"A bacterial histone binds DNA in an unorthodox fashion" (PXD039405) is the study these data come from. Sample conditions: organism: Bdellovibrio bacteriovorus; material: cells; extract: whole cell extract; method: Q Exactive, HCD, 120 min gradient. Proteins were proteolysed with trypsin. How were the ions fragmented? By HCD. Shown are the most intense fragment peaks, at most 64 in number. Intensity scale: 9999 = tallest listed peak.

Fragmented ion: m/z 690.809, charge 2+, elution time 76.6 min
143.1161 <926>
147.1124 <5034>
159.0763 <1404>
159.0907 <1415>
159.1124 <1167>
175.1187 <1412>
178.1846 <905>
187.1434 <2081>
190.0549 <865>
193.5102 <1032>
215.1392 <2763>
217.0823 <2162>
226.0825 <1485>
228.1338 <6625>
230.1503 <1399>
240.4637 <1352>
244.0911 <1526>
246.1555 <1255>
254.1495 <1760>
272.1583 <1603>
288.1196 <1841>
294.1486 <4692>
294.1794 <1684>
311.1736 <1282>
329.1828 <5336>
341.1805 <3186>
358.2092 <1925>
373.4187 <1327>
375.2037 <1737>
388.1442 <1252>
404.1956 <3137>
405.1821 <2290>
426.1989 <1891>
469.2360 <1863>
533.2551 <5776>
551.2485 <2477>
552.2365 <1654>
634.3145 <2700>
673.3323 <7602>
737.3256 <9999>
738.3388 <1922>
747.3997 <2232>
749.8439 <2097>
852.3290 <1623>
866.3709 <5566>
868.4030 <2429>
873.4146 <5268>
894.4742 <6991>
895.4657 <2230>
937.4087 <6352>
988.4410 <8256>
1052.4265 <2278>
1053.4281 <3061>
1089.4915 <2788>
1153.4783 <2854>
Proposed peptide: GGLTDAEWEQM(+15.99)K
Match confidence: 0.99
Modifications: oxidation on M11
Chemical formula: C58H89N15O22S
Calculated monoisotopic mass: 1379.6027 Da
Share of listed intensity explained: 58%
Bond coverage: 8 of 11
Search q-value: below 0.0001
Order taken from the database: G1-L3, E9-Q10
Fragment matches:
143.1161 <926> <unassigned>
147.1124 <5034> <y1>
159.0763 <1404> <unassigned>
159.0907 <1415> <imm(W)>
159.1124 <1167> <unassigned>
175.1187 <1412> <unassigned>
178.1846 <905> <unassigned>
187.1434 <2081> <unassigned>
190.0549 <865> <unassigned>
193.5102 <1032> <unassigned>
215.1392 <2763> <unassigned>
217.0823 <2162> <unassigned>
226.0825 <1485> <unassigned>
228.1338 <6625> <b3>
230.1503 <1399> <y2-CH4SO>
240.4637 <1352> <unassigned>
244.0911 <1526> <unassigned>
246.1555 <1255> <unassigned>
254.1495 <1760> <GLT-H2O internal>
272.1583 <1603> <GLT internal>
288.1196 <1841> <TDA internal>
294.1486 <4692> <y2>
294.1794 <1684> <unassigned>
311.1736 <1282> <b4-H2O>
329.1828 <5336> <b4>
341.1805 <3186> <unassigned>
358.2092 <1925> <y3-CH4SO>
373.4187 <1327> <unassigned>
375.2037 <1737> <unassigned>
388.1442 <1252> <unassigned>
404.1956 <3137> <y3-H2O>
405.1821 <2290> <y3-NH3>
426.1989 <1891> <b5-H2O>
469.2360 <1863> <unassigned>
533.2551 <5776> <unassigned>
551.2485 <2477> <y4>
552.2365 <1654> <unassigned>
634.3145 <2700> <unassigned>
673.3323 <7602> <y5-CH4SO>
737.3256 <9999> <y5>
738.3388 <1922> <unassigned>
747.3997 <2232> <unassigned>
749.8439 <2097> <unassigned>
852.3290 <1623> <unassigned>
866.3709 <5566> <y6>
868.4030 <2429> <unassigned>
873.4146 <5268> <y7-CH4SO>
894.4742 <6991> <unassigned>
895.4657 <2230> <unassigned>
937.4087 <6352> <y7>
988.4410 <8256> <y8-CH4SO>
1052.4265 <2278> <y8>
1053.4281 <3061> <unassigned>
1089.4915 <2788> <unassigned>
1153.4783 <2854> <y9>